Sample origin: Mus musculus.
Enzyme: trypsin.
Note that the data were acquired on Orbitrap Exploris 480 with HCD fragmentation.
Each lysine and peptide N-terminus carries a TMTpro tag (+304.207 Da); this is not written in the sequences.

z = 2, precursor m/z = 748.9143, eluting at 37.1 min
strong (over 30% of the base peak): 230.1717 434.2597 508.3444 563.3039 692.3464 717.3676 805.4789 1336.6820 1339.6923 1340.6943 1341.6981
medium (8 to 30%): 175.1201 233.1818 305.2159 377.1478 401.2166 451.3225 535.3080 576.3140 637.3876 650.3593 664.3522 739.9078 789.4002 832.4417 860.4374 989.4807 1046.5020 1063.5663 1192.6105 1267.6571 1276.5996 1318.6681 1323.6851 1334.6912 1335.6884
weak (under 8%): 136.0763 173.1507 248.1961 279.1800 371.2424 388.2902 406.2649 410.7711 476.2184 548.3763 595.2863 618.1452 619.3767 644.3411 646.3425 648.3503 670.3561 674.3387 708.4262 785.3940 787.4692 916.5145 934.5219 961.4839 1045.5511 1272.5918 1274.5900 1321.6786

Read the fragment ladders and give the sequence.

Precursor record: m/z 748.9143 | charge 2+ | neutral mass 1495.814 Da.

The y-ion series, read from the C-terminus, with a start of 19.018 (water plus a proton):
y1 451.3225: +432.3047 = K(+304.21)
y2 508.3444: +57.0219 = G
y3 637.3876: +129.0432 = E
y4 708.4262: +71.0386 = A
y5 805.4789: +97.0527 = P
y6 934.5219: +129.0430 = E
y7 1063.5663: +129.0444 = E
Going from the last y ion to the whole peptide (MH+): 433.26 = E with the terminal +304.21

With a proton (1.007) as the starting point, the b ladder from the N-terminus reads:
b1 434.2597: +433.2524 = E with the terminal +304.21
b2 563.3039: +129.0442 = E
b3 692.3464: +129.0425 = E
b4 789.4002: +97.0538 = P
b5 860.4374: +71.0372 = A
b6 989.4807: +129.0433 = E
b7 1046.5020: +57.0213 = G
Difference between MH+ less water and the last b ion: 432.31 = K(+304.21)

It matches EEEPAEGK, which is 1495.802 Da by calculation.

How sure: very strong
Peak identities:
305.2159: intact tag
406.2649: a1
434.2597: b1
451.3225: y1
508.3444: y2
535.3080: a2
563.3039: b2
619.3767: y3-H2O
637.3876: y3
664.3522: a3
674.3387: b3-H2O
692.3464: b3
708.4262: y4
739.9078: prec-H2O^2
787.4692: y5-H2O
789.4002: b4
805.4789: y5
832.4417: a5
860.4374: b5
916.5145: y6-H2O
934.5219: y6
961.4839: a6
989.4807: b6
1045.5511: y7-H2O
1046.5020: b7
1063.5663: y7